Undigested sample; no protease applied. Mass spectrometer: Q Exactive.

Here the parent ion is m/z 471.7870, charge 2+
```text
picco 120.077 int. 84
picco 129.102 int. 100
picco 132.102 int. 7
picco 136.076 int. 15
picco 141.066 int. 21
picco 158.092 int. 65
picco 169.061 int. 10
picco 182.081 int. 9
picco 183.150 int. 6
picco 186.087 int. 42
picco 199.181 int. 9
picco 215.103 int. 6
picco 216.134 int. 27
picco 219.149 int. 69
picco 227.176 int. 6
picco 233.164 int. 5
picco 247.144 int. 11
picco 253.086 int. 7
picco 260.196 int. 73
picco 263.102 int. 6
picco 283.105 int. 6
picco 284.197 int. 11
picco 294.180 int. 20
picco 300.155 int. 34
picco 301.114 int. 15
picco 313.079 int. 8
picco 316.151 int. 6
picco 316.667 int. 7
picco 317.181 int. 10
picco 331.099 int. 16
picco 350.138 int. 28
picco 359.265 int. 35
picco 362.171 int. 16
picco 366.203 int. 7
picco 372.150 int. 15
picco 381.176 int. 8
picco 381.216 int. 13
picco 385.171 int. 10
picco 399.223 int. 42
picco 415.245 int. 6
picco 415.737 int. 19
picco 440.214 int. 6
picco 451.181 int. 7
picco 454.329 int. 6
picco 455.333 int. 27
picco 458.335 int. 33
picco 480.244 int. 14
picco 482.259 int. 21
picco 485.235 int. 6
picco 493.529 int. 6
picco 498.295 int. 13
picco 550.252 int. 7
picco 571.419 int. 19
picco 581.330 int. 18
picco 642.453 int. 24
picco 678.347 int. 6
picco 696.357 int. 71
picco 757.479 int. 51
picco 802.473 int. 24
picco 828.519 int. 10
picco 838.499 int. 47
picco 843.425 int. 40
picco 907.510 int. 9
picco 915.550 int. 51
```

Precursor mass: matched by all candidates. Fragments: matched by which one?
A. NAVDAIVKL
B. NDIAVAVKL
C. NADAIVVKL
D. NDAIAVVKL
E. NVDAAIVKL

C
The b and y ion matches total 6 for A, 4 for B, 12 for C, 8 for D and 4 for E.

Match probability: 0.99
Ion assignments: 260.196 [y2] | 158.092 [a2] | 757.479 [y7] | 399.223 [internal DAIV] | 186.087 [b2] | 359.265 [y3] | 300.155 [internal DAI] | 458.335 [y4] | 642.453 [y6] | 571.419 [y5] | 372.150 [b4] | 301.114 [b3] | 284.197 [internal AIV] | 169.061 [b2-NH3] | 828.519 [y8] | 132.102 [y1] | 485.235 [b5] | 283.105 [b3-H2O]